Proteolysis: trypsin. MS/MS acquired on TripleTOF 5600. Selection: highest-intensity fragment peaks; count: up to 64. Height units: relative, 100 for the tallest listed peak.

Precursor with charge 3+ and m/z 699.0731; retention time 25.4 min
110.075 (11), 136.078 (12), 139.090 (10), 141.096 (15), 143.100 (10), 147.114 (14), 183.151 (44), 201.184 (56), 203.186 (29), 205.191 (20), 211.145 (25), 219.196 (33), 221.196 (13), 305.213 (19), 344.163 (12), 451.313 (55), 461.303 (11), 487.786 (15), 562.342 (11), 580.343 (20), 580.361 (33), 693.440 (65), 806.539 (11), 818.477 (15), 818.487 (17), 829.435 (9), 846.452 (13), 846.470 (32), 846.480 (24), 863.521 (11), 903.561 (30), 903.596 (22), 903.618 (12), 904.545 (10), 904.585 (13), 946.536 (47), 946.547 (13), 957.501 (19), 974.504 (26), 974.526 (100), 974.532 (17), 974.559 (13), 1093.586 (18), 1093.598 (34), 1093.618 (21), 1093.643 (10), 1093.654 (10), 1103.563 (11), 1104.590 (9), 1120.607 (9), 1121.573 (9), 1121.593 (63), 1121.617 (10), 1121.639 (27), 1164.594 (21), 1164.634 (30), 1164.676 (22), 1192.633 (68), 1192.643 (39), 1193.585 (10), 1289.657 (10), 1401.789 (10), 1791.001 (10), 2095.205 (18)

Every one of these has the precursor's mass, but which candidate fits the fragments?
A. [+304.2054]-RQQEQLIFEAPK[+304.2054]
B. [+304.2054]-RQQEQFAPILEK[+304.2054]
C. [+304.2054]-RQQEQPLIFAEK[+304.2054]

Select B ([+304.2054]-RQQEQFAPILEK[+304.2054]). Matches among the b and y ions: 3 for A, 9 for B and 4 for C.

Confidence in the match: 0.99
Explained peaks: b7 (1192.633), y3 (693.440), b6 (1121.593), y1 (451.313), a5 (946.536), a6 (1093.598), y2 (580.361), b4 (846.470), a7 (1164.634), y5 (903.596), b5-17 (957.501), cleaved tag (305.213), p (2095.205), b5 (974.532), a4 (818.477), y4 (806.539), y2-18 (562.342), b6-17 (1104.590), b4-17 (829.435)